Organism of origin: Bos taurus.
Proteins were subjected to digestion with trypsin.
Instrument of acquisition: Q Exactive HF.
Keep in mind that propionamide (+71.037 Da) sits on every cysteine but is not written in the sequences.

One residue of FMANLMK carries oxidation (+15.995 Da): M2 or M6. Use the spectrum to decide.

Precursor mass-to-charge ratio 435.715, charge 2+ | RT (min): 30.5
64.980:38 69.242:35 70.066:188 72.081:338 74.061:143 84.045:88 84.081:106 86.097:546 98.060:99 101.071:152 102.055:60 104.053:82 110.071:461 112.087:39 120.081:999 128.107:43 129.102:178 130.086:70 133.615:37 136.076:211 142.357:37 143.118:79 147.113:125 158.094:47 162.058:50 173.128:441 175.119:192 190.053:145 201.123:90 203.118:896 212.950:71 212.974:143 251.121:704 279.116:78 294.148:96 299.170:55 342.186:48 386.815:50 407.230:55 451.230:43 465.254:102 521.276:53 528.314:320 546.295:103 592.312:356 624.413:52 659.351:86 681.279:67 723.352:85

It is M6, and not M2, that fits b2 at 279.116, y2 at 294.148 and y5 at 592.312. So it is M6: FMANLM(+15.99)K.

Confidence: 99%
Identified fragments: y1 147.113 | y2 294.148 | y3 407.230 | y4 521.276 | y5 592.312 | y6 723.352 | b2 279.116 | y1-H2O 129.102 | y1-NH3 130.086 | y5-CH4SO 528.314 | y6-CH4SO 659.351 | a2 251.121 | ANL internal 299.170 | imm. K-NH3 84.081 | imm. L/I 86.097 | imm. M 104.053 | imm. F 120.081